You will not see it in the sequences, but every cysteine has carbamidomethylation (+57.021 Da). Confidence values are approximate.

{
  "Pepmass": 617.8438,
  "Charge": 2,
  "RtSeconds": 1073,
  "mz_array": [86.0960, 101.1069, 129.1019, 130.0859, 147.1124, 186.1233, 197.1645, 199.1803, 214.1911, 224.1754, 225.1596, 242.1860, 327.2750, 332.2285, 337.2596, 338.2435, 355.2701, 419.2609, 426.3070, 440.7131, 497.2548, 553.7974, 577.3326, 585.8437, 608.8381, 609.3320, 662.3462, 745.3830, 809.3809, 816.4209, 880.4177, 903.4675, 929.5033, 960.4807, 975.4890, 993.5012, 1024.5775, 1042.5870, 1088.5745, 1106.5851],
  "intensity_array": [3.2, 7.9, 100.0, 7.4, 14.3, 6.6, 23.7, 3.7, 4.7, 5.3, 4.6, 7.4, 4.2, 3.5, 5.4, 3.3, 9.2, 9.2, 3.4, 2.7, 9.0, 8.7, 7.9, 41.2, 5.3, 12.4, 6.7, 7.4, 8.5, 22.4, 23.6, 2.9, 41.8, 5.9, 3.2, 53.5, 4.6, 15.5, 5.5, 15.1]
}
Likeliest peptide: KILAM(ox)NESGKK
Chance of being right: 99%
Modified residues: oxidation on M5
Chemical formula: C52H95N15O17S
Bond coverage: 9 of 10
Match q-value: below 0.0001
Protein match: Small ribosomal subunit protein uS19 (rpsS, A0A0S3UJC7)
Location: 18-28
Taxon: Prevotella intermedia
Observed mass: 1233.673 Da
Ions assigned:
mz,ion
147.11,y(1)+
332.23,y(3)+
419.26,y(4)+
662.35,y(6)+
809.38,y(7)+
880.42,y(8)+
440.71,y(8)++
993.50,y(9)+
497.25,y(9)++
1106.59,y(10)+
553.80,y(10)++
242.19,b(2)+
355.27,b(3)+
426.31,b(4)+
816.42,b(7)+
903.47,b(8)+
960.48,b(9)+
1088.57,b(10)+
129.10,y(1)-H2O+
130.09,y(1)-NH3+
745.38,y(7)-CH4SO+
929.50,y(9)-CH4SO+
975.49,y(9)-H2O+
1042.59,y(10)-CH4SO+
224.18,b(2)-H2O+
225.16,b(2)-NH3+
337.26,b(3)-H2O+
338.24,b(3)-NH3+
1024.58,b(10)-CH4SO+
101.11,a(1)+
214.19,a(2)+
327.28,a(3)+
585.84,precursor-CH4SO++
608.84,precursor-H2O++
609.33,precursor-NH3++
186.12,int GK
86.10,immonium L/I

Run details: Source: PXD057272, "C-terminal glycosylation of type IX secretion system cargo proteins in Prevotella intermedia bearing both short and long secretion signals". The material is from Prevotella intermedia ATCC 25611 = DSM 20706. Recorded for this sample: strain: ATCC 25611; medium: brain-heart infusion and tryptic soy broth with hemin, vitamin K and cysteine; time: 24 h growth. Proteolytic enzyme: trypsin. Instrument of acquisition: Orbitrap Fusion Lumos.